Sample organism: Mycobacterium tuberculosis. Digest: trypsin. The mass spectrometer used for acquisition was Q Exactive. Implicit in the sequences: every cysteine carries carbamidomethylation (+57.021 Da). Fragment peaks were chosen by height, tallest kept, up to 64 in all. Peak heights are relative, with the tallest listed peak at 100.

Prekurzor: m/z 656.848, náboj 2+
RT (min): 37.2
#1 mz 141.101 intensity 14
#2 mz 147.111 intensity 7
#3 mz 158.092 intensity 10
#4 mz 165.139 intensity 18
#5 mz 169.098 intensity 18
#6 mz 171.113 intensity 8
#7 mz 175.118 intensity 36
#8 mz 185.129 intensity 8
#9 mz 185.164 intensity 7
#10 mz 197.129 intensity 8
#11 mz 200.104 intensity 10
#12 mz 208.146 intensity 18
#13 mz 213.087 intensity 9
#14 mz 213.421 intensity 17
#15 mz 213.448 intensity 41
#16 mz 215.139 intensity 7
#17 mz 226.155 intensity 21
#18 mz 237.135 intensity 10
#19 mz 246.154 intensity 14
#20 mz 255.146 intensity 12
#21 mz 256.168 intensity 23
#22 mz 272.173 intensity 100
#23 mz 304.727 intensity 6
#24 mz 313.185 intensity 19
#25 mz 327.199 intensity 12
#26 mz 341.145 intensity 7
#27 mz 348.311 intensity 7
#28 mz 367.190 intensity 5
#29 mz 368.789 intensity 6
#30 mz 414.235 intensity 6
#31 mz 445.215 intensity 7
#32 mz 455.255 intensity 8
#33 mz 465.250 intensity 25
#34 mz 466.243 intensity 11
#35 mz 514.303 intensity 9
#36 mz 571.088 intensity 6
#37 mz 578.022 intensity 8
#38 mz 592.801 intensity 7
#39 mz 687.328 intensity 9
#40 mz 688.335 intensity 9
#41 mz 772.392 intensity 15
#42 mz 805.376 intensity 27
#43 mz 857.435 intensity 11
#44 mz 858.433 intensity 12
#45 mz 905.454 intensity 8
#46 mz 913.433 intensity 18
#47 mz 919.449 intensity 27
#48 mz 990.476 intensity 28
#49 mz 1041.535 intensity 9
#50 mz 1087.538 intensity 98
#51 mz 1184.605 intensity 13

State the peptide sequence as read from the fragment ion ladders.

Neutral precursor mass: 1311.681 Da, from m/z 656.848 at charge 2+.

y series, read from the C-terminus, beginning at water plus a proton (19.018):
y1 175.118: +156.100 = R
y2 272.173: +97.055 = P
y4 514.303: +242.130 = a gap that fits E + L/I, or K + N (order open)
y6 772.392: +258.089 = maybe E + E
y7 919.449: +147.057 = F
y8 990.476: +71.027 = A
y9 1087.538: +97.062 = P
y10 1184.605: +97.067 = P
The last y ion falls 128.08 short of MH+, which corresponds to K

The b ladder begins at 1.007 (a proton) and is read from the N-terminus:
b2 226.155: +225.148 = a gap that fits K + P (order open)
b 1041.535: +815.380 = a gap of unknown composition
Whole peptide (MH+, less water) minus the last b ion: 253.14 = a gap that fits P + R (order open)

Combined: KPPAF[258.089][242.130]PR. These steps give only the mass of each gap.

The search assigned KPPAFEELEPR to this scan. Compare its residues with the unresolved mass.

258.089 Da is EE, whose residues add up to 258.085.
242.130 Da is LE, whose residues add up to 242.127.
Its calculated mass is 1311.682 Da, and the precursor gives 1311.681.

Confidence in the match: firm
Fragment assignments: 141.101 (int PA-CO), 158.092 (y(1)-NH3), 169.098 (int PA), 175.118 (y(1)), 208.146 (b(2)-H2O), 226.155 (b(2)), 255.146 (y(2)-NH3), 272.173 (y(2)), 514.303 (y(4)), 592.801 (y(10)(2+)), 772.392 (y(6)), 919.449 (y(7)), 990.476 (y(8)), 1041.535 (b(9)), 1087.538 (y(9)), 1184.605 (y(10))